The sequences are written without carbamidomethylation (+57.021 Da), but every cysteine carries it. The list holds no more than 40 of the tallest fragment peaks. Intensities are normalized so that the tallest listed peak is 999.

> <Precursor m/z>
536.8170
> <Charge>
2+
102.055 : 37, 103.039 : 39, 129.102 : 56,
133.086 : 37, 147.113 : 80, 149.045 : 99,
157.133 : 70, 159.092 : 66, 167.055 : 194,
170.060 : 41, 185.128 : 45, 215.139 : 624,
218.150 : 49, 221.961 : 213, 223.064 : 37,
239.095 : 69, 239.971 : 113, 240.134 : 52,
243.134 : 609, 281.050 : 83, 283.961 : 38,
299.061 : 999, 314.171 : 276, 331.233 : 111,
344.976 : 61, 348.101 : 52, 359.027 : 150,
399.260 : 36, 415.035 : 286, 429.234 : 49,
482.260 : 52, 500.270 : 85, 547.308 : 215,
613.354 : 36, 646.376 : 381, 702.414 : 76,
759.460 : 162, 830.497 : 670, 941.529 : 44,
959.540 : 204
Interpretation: IEAIVSEIAK
Chance of being right: 0.99
Monoisotopic mass: 1071.6176 Da
Precursor error: +1.7 ppm
Explained intensity: 56%
Backbone bonds with an ion: 9 of 9
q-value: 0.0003
Organism: Synechocystis sp.
Measured neutral mass: 1071.619 Da
Ions assigned: 102.055 -> immonium E, 129.102 -> y1-H2O, 147.113 -> y1, 157.133 -> int(AI-CO), 185.128 -> int(AI), 215.139 -> a2, 218.150 -> y2, 243.134 -> b2, 314.171 -> b3, 331.233 -> y3, 429.234 -> int(IVSE), 547.308 -> y5, 613.354 -> b6, 646.376 -> y6, 759.460 -> y7, 830.497 -> y8, 941.529 -> y9-H2O, 959.540 -> y9

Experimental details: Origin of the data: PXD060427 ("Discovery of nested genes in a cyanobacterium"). The sample is from Synechocystis sp. PCC 6803. Sample conditions: strain: PCC 6803; material: cells; genotype: wild type with plasmid pVZ322S expressing Slr1079-3xFLAG; treatment: bait: Slr1079-3xFLAG; time: 24 h after rhamnose induction; medium: CD medium (high-density cultivation); extract: anti-FLAG co-immunoprecipitation eluate. Proteins were subjected to digestion with trypsin. Run on Q Exactive HF. These are deconvoluted peaks, so an ion of higher charge, the precursor included, can appear at its 1+ m/z.